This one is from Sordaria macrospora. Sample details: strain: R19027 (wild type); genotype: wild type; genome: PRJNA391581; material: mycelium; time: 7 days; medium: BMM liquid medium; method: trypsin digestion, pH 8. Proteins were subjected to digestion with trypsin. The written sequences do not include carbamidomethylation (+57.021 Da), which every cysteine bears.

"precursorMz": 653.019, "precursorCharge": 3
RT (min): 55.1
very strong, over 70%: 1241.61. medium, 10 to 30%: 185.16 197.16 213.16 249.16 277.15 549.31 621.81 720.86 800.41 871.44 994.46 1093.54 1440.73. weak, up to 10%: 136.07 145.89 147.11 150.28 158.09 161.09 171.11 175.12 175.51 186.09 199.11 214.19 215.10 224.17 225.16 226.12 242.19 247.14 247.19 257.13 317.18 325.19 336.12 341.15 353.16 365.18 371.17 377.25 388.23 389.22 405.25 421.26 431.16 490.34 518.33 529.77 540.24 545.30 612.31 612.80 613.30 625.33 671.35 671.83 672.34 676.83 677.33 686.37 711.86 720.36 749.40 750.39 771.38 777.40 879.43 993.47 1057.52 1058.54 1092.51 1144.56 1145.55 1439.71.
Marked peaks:
- 175.12: y1
- 421.26: y3
- 549.31: y5
- 686.37: y6
- 800.41: y7
- 871.44: y8
- 1057.52: y9
- 1144.56: y10
- 1241.61: y11
- 671.83: y12++
- 1439.71: y13
- 720.36: y13++
- 242.19: b2
- 405.25: b3
- 518.33: b4
- 158.09: y1-NH3
- 612.31: y11-H2O++
- 612.80: y11-NH3++
- 711.86: y13-NH3++
- 224.17: b2-H2O
- 225.16: b2-NH3
- 388.23: b3-NH3
- 214.19: a2
- 377.25: a3
- 490.34: a4
- 171.11: int. AV
- 186.09: int. AN
- 199.11: int. PT
- 247.14: int. VF
- 249.16: int. IY-CO
- 277.15: int. IY
- 353.16: int. PSW-H2O
- 371.17: int. PSW
- 136.07: Imm-Y
Interpretation: KIYIPTPSWANHGAVFR
Chance of being right: 99%
Next best: none close
Formula: C93H137N25O22 | Monoisotopic mass: 1956.0370 Da | Share of listed intensity explained: 54% | Protein: Aspartate aminotransferase (SMACR_08142, A0A8S8ZH96) | Location: 155-171 | Precursor neutral mass: 1956.035 Da | Stretches of unproven order: K1-I2, G13-A14, V15-F16